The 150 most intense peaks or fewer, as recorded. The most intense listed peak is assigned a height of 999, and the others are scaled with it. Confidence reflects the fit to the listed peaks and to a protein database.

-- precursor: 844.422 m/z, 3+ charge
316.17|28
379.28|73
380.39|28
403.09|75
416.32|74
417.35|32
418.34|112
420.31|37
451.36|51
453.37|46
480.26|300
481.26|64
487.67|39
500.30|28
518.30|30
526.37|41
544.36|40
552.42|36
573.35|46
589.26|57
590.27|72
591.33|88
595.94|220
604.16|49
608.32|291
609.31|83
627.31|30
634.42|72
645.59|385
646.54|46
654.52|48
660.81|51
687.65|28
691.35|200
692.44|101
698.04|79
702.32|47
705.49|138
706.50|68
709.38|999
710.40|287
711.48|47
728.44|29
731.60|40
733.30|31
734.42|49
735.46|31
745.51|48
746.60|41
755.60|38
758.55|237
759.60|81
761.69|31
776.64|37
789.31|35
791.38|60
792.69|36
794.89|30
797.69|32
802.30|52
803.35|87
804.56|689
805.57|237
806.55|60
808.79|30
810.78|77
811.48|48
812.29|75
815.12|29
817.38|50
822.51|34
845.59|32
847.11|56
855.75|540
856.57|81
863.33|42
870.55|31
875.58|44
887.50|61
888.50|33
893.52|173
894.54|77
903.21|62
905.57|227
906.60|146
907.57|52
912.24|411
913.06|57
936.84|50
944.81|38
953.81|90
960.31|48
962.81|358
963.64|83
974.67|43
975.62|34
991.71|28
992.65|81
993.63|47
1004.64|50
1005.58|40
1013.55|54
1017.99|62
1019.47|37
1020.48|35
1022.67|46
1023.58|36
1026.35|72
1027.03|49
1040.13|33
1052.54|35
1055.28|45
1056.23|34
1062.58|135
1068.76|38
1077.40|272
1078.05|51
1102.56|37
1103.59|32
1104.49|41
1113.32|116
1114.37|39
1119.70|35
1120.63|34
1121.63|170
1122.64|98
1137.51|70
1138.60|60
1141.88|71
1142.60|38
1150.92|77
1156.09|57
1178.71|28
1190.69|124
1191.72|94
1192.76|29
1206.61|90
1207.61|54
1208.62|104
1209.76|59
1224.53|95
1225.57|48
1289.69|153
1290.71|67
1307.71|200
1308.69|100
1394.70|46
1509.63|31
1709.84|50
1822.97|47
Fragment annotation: y3 +M[Oxidation]GR = 379.28; y4 +T = 480.26; y5 +Q = 608.32; y6 +T = 709.38; y7 +I = 822.51; y8 +A = 893.52; y10 +DE = 1137.51; y11 +S = 1224.53; b1 +[iTRAQ8plex]-L = 418.34; b3 +SE = 634.42; b4 +A = 705.49; b5 +V = 804.56; b6 +T = 905.57; b7 +S = 992.65; b8 +E = 1121.63; b9 +S = 1208.62; b10 +V = 1307.71; b11 +S = 1394.70; b14(2+) +DEA = 855.75; b15 +I = 1822.97; b15(2+) = 912.24; b16(2+) +T = 962.81; b18(2+) +QT = 1077.40; y5-18 = 590.27; y5-17 = 591.33; y6-18 = 691.35; y11-18 = 1206.61; b9-18 = 1190.69; b10-18 = 1289.69; b10-18(2+) = 645.59; b16-18(2+) = 953.81; y4+i = 481.26; y5+i = 609.31; y6-18+i = 692.44; b4+i = 706.50; y6+i = 710.40; b5+i = 805.57; y8+i = 894.54; b6+i = 906.60; b7+i = 993.63; b8+i = 1122.64; y10+i = 1138.60; b9-18+i = 1191.72; b9+i = 1209.76; y11+i = 1225.57; b10-18+i = 1290.71; b10+i = 1308.69
Best candidate: [iTRAQ8plex]-LSEAVTSESVSDEAITQTM[Oxidation]GR, secure
Formula: C96[13C]7H175N28[15N]O42S | Theoretical neutral mass: 2530.2375 Da | Share of listed intensity explained: 62%

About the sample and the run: This sample is of Rattus rattus origin. Protease for the digest: trypsin. The spectra come from LTQ Orbitrap Velos, and fragmentation was by CID. The fragment scans are low resolution (about ±0.5 m/z).